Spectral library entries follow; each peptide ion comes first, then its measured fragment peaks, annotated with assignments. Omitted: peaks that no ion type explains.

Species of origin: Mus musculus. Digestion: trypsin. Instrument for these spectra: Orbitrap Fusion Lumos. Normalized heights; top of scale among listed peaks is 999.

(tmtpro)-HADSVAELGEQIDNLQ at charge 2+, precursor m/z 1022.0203
147.0758 (113) (y1)
187.0700 (82) (internal AD)
200.1387 (33) (internal NL-CO)
201.0863 (19) (internal AE)
228.1335 (19) (internal NL)
230.0764 (88) (internal DN)
240.0972 (27) (internal EQ-H2O)
258.1076 (39) (internal EQ)
260.1597 (63) (y2)
297.1185 (25) (internal GEQ-H2O)
300.1543 (30) (internal VAE)
305.2136 (35) (intact tag)
315.1291 (103) (internal GEQ)
343.1604 (91) (internal IDN)
357.1762 (35) (y3-NH3)
371.1909 (18) (internal EQI)
414.2775 (65) (a1)
428.2130 (63) (internal LGEQ)
442.2725 (172) (b1)
456.2431 (21) (internal IDNL)
513.3091 (92) (b2)
555.2988 (18) (b8-H2O²⁺)
628.3367 (227) (b3)
687.3722 (31) (a4)
697.3578 (95) (b4-H2O)
715.3681 (263) (b4)
786.4415 (195) (a5)
796.4272 (171) (b5-H2O)
814.4371 (411) (b5)
885.4733 (524) (b6)
986.5211 (137) (a7)
1014.5156 (999) (b7)
1099.6050 (58) (a8)
1109.5913 (18) (b8-H2O)
1127.5995 (357) (b8)
1166.6093 (24) (b9-H2O)
1184.6213 (264) (b9)
1285.6686 (57) (a10)
1295.6541 (51) (b10-H2O)
1313.6643 (262) (b10)
1423.7139 (27) (b11-H2O)
1441.7238 (120) (b11)
1554.8057 (39) (b12)
1669.8301 (40) (b13)
Conf.: 99%